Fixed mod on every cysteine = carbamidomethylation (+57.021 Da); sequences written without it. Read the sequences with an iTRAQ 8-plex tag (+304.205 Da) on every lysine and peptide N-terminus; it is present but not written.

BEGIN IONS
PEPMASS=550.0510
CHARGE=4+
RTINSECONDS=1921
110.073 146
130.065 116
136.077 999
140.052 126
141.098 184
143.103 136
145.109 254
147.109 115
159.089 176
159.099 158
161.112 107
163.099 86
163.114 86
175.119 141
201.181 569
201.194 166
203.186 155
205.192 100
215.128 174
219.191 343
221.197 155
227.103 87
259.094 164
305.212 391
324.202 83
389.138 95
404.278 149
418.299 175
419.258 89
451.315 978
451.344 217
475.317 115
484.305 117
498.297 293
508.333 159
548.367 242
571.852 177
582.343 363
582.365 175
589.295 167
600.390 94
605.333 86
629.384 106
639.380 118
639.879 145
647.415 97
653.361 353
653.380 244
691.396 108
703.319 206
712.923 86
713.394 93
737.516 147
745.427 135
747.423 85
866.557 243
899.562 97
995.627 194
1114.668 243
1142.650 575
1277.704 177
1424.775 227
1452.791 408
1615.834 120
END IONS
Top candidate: KEEFYFYMK - confident
Mods: only the fixed ones
Chemical formula: C84[13C]21H157N20[15N]3O25S
Calculated monoisotopic mass: 2196.2057 Da
Mass error: -14.0 ppm
Explained intensity: 39%
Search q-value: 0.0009
Neutral mass: 2196.175 Da
Residues whose order the peaks leave open: none
Fragment annotation: 451.315 y1, 582.365 y2, 745.427 y3, 737.516 b1, 866.557 b2, 498.297 b3++, 1142.650 b4, 653.361 b5++, 1452.791 b6, 1615.834 b7, 1114.668 a4, 136.077 immonium Y, 305.212 whole tag

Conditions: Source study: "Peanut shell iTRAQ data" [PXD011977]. Source species: Arachis hypogaea. Conditions of this sample: run type: fraction series; material: shell; extract: high-pH reversed-phase peptide fraction; itraq channels: mixed treatment conditions. The proteins had been digested by trypsin. Mass spectrometer: TripleTOF 5600.